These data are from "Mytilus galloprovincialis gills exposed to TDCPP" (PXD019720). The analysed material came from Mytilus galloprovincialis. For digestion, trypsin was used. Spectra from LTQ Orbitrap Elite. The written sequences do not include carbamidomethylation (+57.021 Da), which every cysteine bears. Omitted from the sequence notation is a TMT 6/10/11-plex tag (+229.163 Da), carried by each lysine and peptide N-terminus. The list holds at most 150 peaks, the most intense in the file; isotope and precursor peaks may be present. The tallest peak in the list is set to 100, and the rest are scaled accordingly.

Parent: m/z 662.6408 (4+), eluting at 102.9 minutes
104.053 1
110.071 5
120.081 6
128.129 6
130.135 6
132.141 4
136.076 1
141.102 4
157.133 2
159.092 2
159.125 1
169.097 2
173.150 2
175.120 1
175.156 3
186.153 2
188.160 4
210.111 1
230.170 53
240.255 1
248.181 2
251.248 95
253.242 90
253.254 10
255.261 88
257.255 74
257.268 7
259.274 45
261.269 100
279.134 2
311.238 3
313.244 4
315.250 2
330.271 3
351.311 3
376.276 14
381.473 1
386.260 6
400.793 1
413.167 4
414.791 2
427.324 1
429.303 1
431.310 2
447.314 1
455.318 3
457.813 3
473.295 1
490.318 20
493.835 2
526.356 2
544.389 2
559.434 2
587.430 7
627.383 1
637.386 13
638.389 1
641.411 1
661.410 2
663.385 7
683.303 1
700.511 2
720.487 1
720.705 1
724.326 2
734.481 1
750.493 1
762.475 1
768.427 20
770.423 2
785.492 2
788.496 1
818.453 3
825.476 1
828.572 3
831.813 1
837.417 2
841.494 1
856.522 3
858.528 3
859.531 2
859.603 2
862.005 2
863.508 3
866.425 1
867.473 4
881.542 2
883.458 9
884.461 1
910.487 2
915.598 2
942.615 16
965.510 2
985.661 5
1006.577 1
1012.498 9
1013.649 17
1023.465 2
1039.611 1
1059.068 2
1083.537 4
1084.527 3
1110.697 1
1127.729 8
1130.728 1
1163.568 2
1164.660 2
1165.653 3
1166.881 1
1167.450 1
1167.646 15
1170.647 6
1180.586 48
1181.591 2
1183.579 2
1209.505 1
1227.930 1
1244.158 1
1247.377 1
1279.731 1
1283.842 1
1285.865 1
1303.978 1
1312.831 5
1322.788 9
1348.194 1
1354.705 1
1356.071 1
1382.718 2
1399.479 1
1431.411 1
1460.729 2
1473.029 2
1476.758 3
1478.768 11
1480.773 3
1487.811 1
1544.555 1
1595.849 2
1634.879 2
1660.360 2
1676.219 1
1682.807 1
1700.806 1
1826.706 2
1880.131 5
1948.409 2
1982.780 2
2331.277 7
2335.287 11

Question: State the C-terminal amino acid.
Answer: It is lysine (K).

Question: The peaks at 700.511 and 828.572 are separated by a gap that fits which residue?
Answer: The two peaks differ by 128.061; this matches glutamine (Q), residue mass 128.059.

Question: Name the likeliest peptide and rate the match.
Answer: KIQNAPKPAEDMFNK
ID confidence: 0.99
Could also be: none in contention

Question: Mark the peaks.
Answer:
104.053 → M immonium
120.081 → F immonium
128.129 → reporter
130.135 → reporter
230.170 → cleaved tag
376.276 → y1
413.167 → PAED internal
414.791 → b3 2+
473.295 → y2-NH3
490.318 → y2
526.356 → APK internal
559.434 → a1
587.430 → b1
627.383 → b11 3+
637.386 → y3
638.389 → y3 M+1
700.511 → b2
734.481 → b7 2+
768.427 → y4
828.572 → b3
866.425 → y5-NH3
867.473 → PKPAED internal
883.458 → y5
884.461 → y5 M+1
910.487 → y12 2+
942.615 → b4
965.510 → y13-H2O 2+
985.661 → a5
1012.498 → y6
1013.649 → b5
1083.537 → y7
1110.697 → b6
1163.568 → y8-NH3
1180.586 → y8
1181.591 → y8 M+1
1880.131 → b11

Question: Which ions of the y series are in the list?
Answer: y1, y2, y3, y4, y5, y6, y7, y8 and y12.

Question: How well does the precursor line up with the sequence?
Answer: Referenced to the computed m/z of 662.6407, the error is +0.1 ppm.

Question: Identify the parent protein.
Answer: Sperm microtubule inner protein 1 C-terminal domain-containing protein (MGAL_10B024071, A0A8B6G6D6), residues 53 to 67.